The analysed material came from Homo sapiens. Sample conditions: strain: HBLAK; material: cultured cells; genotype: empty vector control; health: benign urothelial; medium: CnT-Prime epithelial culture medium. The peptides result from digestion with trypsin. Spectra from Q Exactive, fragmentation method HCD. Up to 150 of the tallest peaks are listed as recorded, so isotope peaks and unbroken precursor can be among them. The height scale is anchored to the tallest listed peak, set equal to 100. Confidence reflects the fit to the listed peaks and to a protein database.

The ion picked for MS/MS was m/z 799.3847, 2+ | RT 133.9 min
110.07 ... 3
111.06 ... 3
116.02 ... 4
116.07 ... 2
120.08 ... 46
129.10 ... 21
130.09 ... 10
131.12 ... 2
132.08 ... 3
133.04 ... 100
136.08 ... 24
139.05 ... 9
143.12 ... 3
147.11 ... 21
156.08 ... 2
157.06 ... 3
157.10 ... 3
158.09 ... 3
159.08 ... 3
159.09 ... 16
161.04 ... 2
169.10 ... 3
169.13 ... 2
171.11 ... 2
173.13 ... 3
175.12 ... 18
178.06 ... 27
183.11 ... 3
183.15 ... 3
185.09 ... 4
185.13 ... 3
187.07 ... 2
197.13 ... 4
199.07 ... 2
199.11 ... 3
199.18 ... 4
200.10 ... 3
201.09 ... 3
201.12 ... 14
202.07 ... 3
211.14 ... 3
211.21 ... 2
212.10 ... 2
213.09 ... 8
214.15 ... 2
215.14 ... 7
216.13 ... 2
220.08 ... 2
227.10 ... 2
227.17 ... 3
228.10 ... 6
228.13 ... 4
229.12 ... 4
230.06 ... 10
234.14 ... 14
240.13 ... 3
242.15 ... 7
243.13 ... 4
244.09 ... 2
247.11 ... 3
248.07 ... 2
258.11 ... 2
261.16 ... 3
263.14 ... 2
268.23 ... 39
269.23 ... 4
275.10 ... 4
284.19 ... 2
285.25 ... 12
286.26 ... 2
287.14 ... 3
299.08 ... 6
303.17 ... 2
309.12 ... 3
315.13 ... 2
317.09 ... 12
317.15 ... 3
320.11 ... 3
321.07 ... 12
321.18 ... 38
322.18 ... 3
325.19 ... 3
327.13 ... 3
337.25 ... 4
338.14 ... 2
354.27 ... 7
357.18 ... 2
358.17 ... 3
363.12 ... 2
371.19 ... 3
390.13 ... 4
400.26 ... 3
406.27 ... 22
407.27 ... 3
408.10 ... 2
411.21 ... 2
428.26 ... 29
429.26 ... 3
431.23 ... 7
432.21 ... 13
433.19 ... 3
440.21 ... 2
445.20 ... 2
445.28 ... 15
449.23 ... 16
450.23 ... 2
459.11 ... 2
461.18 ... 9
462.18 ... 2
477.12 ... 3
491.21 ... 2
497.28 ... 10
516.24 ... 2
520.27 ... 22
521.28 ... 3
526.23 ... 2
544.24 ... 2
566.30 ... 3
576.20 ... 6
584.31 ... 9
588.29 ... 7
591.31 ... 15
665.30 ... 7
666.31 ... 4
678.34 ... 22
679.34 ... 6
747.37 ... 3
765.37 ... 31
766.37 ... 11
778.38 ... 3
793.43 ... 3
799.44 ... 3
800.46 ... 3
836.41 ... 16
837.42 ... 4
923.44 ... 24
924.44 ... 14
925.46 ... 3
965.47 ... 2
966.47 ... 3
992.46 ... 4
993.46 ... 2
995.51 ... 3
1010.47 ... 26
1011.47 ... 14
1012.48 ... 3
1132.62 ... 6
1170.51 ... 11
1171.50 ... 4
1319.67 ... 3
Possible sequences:
  [Myristoyl]-GC[Carbamidomethyl]C[Carbamidomethyl]SSASSAAQSSK	0.90
Chemical formula: C64H112N18O25S2; Monoisotopic mass: 1596.7487 Da; Mass error: +3.8 ppm; Matched intensity: 50%; Protein match: Choline transporter-like protein 1 (SLC44A1, Q8WWI5); Location: 2-15; Protein's organism: Homo sapiens; Measured neutral mass: 1596.755 Da; Residues whose order the peaks leave open: none
Identified fragments: y1 = 147.11, y2 = 234.14, y3 = 321.18, y4 = 449.23, y5 = 520.27, y6 = 591.31, y7 = 678.34, y8 = 765.37, y9 = 836.41, y10 = 923.44, y11 = 1010.47, y12 = 1170.51, b1 = 268.23, b2 = 428.26, b3 = 588.29, y1-H2O = 129.10, y1-NH3 = 130.09, y2-H2O = 216.13, y3-H2O = 303.17, y4-H2O = 431.23, y4-NH3 = 432.21, y8-H2O = 747.37, y11-H2O = 992.46, a2 = 400.26, internal ASSA = 317.15, internal C[Carbamidomethyl]C[Carbamidomethyl]S = 408.10, imm C(cam) = 133.04, b1 iso1 = 269.23, y3 iso1 = 322.18, b2 iso1 = 429.26, y4 iso1 = 450.23, y5 iso1 = 521.28, y7 iso1 = 679.34, y8 iso1 = 766.37, y9 iso1 = 837.42, y10 iso1 = 924.44, y11-H2O iso1 = 993.46, y11 iso1 = 1011.47, y11 iso2 = 1012.48, y12 iso1 = 1171.50